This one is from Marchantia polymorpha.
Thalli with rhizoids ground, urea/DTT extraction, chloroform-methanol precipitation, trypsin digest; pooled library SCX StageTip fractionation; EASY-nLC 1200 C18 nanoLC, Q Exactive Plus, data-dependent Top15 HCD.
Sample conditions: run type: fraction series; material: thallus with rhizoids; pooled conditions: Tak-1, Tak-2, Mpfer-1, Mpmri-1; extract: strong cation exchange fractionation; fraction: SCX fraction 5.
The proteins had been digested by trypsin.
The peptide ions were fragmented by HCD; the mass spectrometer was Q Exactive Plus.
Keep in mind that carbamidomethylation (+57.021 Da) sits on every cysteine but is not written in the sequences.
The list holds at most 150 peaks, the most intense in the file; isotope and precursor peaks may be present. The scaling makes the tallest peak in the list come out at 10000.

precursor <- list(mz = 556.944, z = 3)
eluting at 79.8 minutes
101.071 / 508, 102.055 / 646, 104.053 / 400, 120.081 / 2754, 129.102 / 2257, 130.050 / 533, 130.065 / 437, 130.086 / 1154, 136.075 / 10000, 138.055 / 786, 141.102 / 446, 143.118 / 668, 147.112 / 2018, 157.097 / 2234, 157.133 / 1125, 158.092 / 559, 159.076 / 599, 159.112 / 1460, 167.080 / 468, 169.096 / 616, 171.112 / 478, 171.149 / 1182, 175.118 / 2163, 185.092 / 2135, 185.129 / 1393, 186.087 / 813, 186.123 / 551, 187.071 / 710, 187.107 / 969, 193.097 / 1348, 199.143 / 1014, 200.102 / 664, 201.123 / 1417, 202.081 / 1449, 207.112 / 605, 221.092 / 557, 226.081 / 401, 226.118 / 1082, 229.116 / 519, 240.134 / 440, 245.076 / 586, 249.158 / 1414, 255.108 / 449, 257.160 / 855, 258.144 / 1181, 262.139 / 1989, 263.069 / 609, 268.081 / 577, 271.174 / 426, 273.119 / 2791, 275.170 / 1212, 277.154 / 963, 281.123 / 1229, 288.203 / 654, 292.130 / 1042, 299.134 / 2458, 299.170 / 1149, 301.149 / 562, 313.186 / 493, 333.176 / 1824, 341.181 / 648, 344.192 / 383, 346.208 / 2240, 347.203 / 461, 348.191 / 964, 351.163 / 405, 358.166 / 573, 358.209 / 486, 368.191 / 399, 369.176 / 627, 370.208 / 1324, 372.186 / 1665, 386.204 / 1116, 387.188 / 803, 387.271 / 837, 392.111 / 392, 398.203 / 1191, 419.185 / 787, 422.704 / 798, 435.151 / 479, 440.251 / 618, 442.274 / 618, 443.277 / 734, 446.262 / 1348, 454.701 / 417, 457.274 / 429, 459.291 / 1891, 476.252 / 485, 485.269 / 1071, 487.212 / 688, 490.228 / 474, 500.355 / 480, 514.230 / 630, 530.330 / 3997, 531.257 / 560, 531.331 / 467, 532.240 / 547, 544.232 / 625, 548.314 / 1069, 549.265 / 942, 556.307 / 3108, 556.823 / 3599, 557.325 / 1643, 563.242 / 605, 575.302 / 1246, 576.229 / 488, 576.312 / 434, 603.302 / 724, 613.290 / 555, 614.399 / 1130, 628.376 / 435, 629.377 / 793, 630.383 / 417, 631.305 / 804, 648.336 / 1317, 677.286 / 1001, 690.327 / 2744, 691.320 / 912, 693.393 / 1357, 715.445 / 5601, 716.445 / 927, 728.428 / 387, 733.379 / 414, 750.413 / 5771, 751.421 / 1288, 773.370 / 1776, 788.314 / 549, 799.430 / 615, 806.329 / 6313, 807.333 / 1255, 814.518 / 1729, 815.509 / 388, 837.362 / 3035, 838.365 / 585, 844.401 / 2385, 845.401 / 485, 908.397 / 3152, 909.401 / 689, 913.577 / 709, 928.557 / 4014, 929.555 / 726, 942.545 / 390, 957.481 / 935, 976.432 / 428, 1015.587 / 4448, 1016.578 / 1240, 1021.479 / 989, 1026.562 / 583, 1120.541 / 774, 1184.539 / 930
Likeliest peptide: VSNALYLAM[+15.9949]DELADK, 0.99
PTMs: oxidation on M9
Peak assignments: 136.075 -> Imm-Y; 908.397 -> y8; 837.362 -> y7; 273.119 -> internal SNA; 690.327 -> y6; 844.401 -> y8-CH4SO; 129.102 -> y1-H2O; 147.112 -> y1; 262.139 -> y2; 333.176 -> y3; 372.186 -> b4; 159.112 -> a2; 446.262 -> y4; 648.336 -> b6; 575.302 -> y5; 130.086 -> y1-NH3; 299.170 -> internal NAL; 386.204 -> internal SNAL; 485.269 -> b5; 1021.479 -> y9; 187.107 -> b2; 348.191 -> internal ALY; 957.481 -> y9-CH4SO; 1184.539 -> y10; 631.305 -> b6-NH3; 387.188 -> y7-CH4SO++; 422.704 -> y8-CH4SO++; 419.185 -> y7++; 1120.541 -> y10-CH4SO; 909.401 -> y8 13C; 102.055 -> Imm-E; 169.096 -> b2-H2O; 838.365 -> y7 13C; 301.149 -> b3; 845.401 -> y8-CH4SO 13C; 255.108 -> internal SNA-H2O; 457.274 -> a5; 454.701 -> y8++; 104.053 -> Imm-M; 392.111 -> internal M[+15.9949]DE; 344.192 -> a4